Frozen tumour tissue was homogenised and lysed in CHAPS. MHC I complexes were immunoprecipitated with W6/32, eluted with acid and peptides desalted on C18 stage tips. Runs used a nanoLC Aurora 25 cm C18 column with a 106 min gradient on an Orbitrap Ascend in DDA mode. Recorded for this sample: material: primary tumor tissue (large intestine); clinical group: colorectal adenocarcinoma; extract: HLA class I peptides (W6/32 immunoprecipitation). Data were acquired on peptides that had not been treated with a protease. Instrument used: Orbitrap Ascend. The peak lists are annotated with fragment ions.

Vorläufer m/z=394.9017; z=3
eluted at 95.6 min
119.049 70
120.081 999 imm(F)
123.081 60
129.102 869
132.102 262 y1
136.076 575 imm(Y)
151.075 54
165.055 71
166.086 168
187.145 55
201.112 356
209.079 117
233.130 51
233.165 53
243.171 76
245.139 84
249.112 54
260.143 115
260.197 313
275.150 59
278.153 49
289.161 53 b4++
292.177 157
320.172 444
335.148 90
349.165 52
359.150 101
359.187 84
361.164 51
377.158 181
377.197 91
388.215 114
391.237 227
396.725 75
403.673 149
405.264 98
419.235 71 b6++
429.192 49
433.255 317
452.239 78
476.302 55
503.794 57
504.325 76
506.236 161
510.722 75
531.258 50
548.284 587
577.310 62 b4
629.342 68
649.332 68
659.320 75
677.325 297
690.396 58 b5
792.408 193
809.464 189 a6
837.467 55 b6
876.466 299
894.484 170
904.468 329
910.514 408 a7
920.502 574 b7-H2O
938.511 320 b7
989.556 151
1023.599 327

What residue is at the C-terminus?
Leucine or isoleucine (L/I).

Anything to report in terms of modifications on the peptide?
No, none.

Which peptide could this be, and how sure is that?
#1 KYERIFTLL, probability 99%
Probably co-isolated: RYLDELMKL/3 at m/z 394.22, with 260.20 (y2); 320.17 (b2); 391.24 (y3); 433.26 (b3); 504.33 (y4); 548.28 (b4); 677.33 (b5)